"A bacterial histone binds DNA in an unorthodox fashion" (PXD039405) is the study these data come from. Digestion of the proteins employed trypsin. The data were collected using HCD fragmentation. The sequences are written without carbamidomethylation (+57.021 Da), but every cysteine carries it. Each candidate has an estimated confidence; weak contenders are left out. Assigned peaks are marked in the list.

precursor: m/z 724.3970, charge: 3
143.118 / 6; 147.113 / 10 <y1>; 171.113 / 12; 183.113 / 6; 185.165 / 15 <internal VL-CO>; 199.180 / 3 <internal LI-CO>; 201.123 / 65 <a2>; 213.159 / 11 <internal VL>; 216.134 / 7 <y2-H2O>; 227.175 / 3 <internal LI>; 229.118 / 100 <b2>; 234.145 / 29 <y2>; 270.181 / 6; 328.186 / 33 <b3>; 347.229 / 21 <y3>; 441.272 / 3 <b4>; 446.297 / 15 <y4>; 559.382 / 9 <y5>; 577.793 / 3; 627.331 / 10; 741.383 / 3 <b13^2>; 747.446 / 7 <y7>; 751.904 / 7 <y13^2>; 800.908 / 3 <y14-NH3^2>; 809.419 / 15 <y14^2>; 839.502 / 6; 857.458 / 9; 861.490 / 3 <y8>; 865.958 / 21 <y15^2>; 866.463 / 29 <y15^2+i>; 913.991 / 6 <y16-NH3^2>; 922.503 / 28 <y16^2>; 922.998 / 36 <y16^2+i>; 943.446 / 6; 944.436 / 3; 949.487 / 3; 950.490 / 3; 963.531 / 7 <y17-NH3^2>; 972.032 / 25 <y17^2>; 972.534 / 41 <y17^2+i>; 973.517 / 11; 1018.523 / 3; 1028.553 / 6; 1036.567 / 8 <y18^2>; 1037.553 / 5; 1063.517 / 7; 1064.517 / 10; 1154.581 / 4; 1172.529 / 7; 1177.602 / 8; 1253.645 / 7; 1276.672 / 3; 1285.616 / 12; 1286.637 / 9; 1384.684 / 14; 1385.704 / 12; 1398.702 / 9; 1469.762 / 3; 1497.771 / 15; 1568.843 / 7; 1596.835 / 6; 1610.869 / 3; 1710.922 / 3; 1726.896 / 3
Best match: VEVLIDRIENENGMIVLSK
Match confidence: high
Other contenders: -
Modified residues: none
Matched intensity: 70%
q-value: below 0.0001
Measured neutral mass: 2170.169 Da
Order taken from the database: R7-E11